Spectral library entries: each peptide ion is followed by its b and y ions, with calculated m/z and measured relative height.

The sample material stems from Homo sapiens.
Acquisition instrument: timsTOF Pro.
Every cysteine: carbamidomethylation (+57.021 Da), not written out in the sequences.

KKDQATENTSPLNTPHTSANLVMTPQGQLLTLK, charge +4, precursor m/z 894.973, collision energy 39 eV
361.24,0.349 = y3
474.33,0.713 = y4
499.31,0.736 = y9(2+)
549.83,0.582 = y10(2+)
552.27,0.721 = b10(2+)
587.41,0.295 = y5
615.35,0.597 = y11(2+)
772.49,0.659 = y7
778.45,0.457 = y14(2+)
881.94,0.426 = b16(2+)
900.55,0.520 = y8
997.60,0.341 = y9
1016.50,0.542 = b9
1068.52,0.744 = b20(2+)
1098.65,0.186 = y10
1125.06,0.558 = b21(2+)
1174.60,0.426 = b22(2+)
1229.69,0.504 = y11
1290.64,1.000 = b24(2+)
1313.67,0.380 = b12

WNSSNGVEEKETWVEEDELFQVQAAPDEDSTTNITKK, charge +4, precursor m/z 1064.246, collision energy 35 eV
674.83,0.809 = y12(2+)
681.30,0.978 = b12(2+)
710.35,0.753 = y13(2+)
745.87,0.832 = y14(2+)
823.88,0.584 = b14(2+)
859.43,0.910 = y16(2+)
997.00,0.933 = y18(2+)
1003.41,0.483 = b9
1053.54,1.000 = y19(2+)
1074.95,0.742 = b18(2+)
1118.06,0.719 = y20(2+)
1131.50,0.753 = b19(2+)
1131.51,0.865 = b10
1175.57,0.764 = y21(2+)
1240.10,0.303 = y22(2+)
1348.66,0.719 = y12
1361.60,0.517 = b12
1618.79,0.483 = y15

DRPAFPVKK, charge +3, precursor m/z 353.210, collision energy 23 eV
272.14,0.858 = b2
275.21,0.646 = y2
374.28,0.177 = y3
440.23,1.000 = b4
471.33,0.646 = y4
587.29,0.770 = b5
618.40,0.469 = y5

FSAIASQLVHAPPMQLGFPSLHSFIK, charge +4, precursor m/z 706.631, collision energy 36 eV
306.14,0.403 = b3
407.27,0.361 = y3
419.23,0.393 = b4
464.77,0.702 = y8(2+)
490.27,0.429 = b5
494.30,0.152 = y4
527.79,0.445 = b10(2+)
538.30,0.424 = y9(2+)
563.31,0.361 = b11(2+)
566.81,0.052 = y10(2+)
611.83,0.298 = b12(2+)
623.35,0.408 = y11(2+)
631.36,0.963 = y5
705.36,0.257 = b7
725.88,0.393 = b14(2+)
744.44,0.660 = y6
801.43,0.335 = y14(2+)
818.44,0.220 = b8
831.47,0.377 = y7
849.96,0.492 = y15(2+)
928.53,1.000 = y8
1054.57,0.120 = b10
1075.59,0.272 = y9
1125.61,0.345 = b11
1132.61,0.047 = y10
1245.70,0.319 = y11

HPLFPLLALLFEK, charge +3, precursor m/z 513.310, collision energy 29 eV
235.12,0.216 = b2
276.16,0.169 = y2
348.20,0.444 = b3
417.26,0.177 = y7(2+)
423.22,0.311 = y3
445.27,0.243 = b8(2+)
495.27,1.000 = b4
536.31,0.731 = y4
558.35,0.198 = b10(2+)
592.32,0.210 = b5
649.39,0.565 = y5
705.41,0.447 = b6
720.43,0.813 = y6
818.49,0.207 = b7
833.51,0.186 = y7
889.53,0.142 = b8
946.60,0.027 = y8
1002.61,0.234 = b9
1115.70,0.118 = b10

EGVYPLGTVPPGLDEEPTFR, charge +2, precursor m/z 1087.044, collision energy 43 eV
286.14,0.115 = b3
520.29,0.931 = y4
546.26,0.563 = b5
659.34,0.919 = b6
716.36,0.919 = b7
778.37,0.988 = y6
916.48,1.000 = b9
1160.56,0.598 = y10
1167.60,0.965 = b12
1257.61,0.103 = y11

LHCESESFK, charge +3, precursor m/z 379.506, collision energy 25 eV
251.15,0.387 = b2
294.18,0.733 = y2
381.21,0.800 = y3
411.18,0.449 = b3
510.26,1.000 = y4
540.22,0.365 = b4
597.29,0.267 = y5
886.36,0.262 = y7

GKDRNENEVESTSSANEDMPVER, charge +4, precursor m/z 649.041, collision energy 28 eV
304.16,0.317 = y2
495.22,0.705 = y8(2+)
500.28,0.964 = y4
521.75,1.000 = b9(2+)
586.27,0.403 = b10(2+)
629.79,0.547 = b11(2+)
631.32,0.518 = y5
680.31,0.784 = b12(2+)
700.34,0.511 = b6
746.35,0.698 = y6
814.38,0.633 = b7
859.88,0.503 = b16(2+)
875.39,0.417 = y7
943.42,0.410 = b8
981.92,0.496 = b18(2+)
989.44,0.345 = y8

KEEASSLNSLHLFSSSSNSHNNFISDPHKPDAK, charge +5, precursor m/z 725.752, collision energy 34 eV
218.15,0.700 = y2
333.18,0.322 = y3
348.20,0.303 = y6(2+)
387.19,0.326 = b3
396.72,1.000 = y7(2+)
430.21,0.333 = b8(2+)
430.23,0.124 = y4
473.73,0.322 = b9(2+)
545.26,0.367 = b5
554.29,0.363 = y10(2+)
558.32,0.307 = y5
598.80,0.371 = b11(2+)
632.29,0.262 = b6
655.34,0.251 = b12(2+)
695.38,0.195 = y6
728.88,0.315 = b13(2+)
772.39,0.172 = b14(2+)
792.44,0.127 = y7
810.40,0.375 = y14(2+)
859.42,0.202 = b8
859.42,0.378 = b16(2+)
907.46,0.120 = y8
910.94,0.277 = y16(2+)
946.45,0.341 = b9
994.50,0.225 = y9
1003.48,0.079 = b19(2+)
1041.49,0.225 = y19(2+)
1059.53,0.363 = b10

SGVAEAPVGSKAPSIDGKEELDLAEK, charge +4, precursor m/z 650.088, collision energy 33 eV
244.13,0.696 = b3
276.16,0.577 = y2
315.17,0.435 = b4
347.19,1.000 = y3
409.22,0.452 = y7(2+)
460.28,0.423 = y4
515.25,1.000 = b6
566.30,0.964 = y10(2+)
575.30,0.292 = y5
576.31,0.280 = b13(2+)
612.30,0.345 = b7
623.81,0.447 = y11(2+)
680.35,0.333 = y12(2+)
688.39,0.613 = y6
723.87,0.375 = y13(2+)
762.39,0.661 = b17(2+)
768.39,0.399 = b9
772.40,0.601 = y14(2+)
807.91,0.417 = y15(2+)
817.43,0.173 = y7
855.42,0.435 = b10
871.96,0.512 = y16(2+)
915.48,0.411 = y17(2+)
943.99,0.583 = y18(2+)
946.47,0.333 = y8
993.52,0.619 = y19(2+)
1042.05,0.375 = y20(2+)
1074.57,0.060 = y9
1131.59,0.405 = y10
1151.61,0.060 = b13
1614.82,0.131 = y15